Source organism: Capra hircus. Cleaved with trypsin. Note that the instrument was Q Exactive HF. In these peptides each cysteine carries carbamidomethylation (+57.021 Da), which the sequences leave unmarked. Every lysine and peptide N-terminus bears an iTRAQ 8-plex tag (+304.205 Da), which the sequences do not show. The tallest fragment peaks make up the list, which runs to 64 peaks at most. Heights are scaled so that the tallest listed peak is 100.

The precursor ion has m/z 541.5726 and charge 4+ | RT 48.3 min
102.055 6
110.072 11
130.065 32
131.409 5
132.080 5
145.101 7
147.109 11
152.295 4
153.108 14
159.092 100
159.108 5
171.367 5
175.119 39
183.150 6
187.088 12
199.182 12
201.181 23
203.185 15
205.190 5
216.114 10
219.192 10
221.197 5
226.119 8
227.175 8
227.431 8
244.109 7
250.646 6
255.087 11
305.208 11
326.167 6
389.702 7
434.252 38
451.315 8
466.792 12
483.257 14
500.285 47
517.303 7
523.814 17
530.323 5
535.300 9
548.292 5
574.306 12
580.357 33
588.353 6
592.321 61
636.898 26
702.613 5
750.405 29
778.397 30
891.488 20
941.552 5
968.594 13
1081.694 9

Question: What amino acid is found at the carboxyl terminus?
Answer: Arginine [R].

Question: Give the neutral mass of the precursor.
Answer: The m/z less the proton mass (1.00728), all multiplied by 4, is 2162.261 Da.

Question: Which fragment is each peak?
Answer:
* 175.119 = y1
* 500.285 = y4
* 250.646 = y4^2
* 466.792 = y5^2
* 523.814 = y6^2
* 580.357 = y7^2
* 636.898 = y8^2
* 434.252 = b1
* 535.300 = b2
* 592.321 = b3
* 778.397 = b4
* 891.488 = b5
* 483.257 = y4-17
* 574.306 = b3-18
* 750.405 = a4
* 199.182 = internal-LL-28
* 216.114 = internal-GW-28
* 227.175 = internal-LL
* 244.109 = internal-GW
* 326.167 = internal-PLD
* 102.055 = immonium E
* 159.092 = immonium W
* 305.208 = whole tag

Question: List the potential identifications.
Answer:
1. ETGWLLLNKPLDR (prob. 99%)

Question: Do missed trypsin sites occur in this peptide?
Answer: No site was missed.

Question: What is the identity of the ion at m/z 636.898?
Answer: At m/z 636.898 the ion is y8^2, which denotes the last 8 residues (LLNKPLDR), charge 2+.

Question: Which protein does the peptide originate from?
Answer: Cadherin 3 (CDH3, A0A452E9A1), residues 163 to 175; it is shared, with other genes numbering 1.

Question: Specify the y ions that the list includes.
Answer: y1, y4, y5, y6, y7 and y8.